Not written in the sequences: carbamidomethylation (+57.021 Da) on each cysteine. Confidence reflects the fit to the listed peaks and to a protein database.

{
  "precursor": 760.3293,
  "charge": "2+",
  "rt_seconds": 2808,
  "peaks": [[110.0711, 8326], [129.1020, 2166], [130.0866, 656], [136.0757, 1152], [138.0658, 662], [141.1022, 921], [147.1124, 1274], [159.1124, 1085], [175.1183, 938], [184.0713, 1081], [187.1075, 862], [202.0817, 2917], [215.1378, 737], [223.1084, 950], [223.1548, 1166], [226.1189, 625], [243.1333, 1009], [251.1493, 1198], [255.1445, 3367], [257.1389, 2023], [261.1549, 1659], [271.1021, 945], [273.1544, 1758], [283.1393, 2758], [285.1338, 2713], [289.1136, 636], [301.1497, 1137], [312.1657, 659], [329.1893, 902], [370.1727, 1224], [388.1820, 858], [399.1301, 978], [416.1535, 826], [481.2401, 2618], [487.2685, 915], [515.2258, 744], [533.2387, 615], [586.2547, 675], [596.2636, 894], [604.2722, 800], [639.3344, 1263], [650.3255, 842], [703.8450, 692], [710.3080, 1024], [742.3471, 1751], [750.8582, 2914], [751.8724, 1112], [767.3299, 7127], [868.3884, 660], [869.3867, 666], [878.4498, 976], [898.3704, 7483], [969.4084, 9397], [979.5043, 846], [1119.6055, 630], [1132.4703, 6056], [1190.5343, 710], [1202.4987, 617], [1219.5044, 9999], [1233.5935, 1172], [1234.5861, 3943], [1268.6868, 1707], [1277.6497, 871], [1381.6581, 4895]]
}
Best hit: GGSVSYAMGNDGYNK - 0.99
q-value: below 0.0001
Measured neutral mass: 1518.644 Da
Order not fixed by the main ion series: G1-S3, G12-Y13
Ions assigned: 147.11 y1 | 261.15 y2 | 481.24 y4 | 596.26 y5 | 710.31 y6 | 767.33 y7 | 898.37 y8 | 969.41 y9 | 1132.47 y10 | 1219.50 y11 | 202.08 b3 | 301.15 b4 | 388.18 b5 | 129.10 y1-18 | 130.09 y1-17 | 184.07 b3-18 | 283.14 b4-18 | 370.17 b5-18 | 533.24 b6-18 | 604.27 b7-18 | 273.15 a4 | 159.11 int. SV-28 | 187.11 int. SV | 136.08 imm(Y)

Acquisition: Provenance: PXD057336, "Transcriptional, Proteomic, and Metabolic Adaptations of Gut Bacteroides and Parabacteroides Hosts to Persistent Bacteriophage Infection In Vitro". For digestion, trypsin was used. The instrument in this experiment was Orbitrap Exploris 480; ions were fragmented by HCD.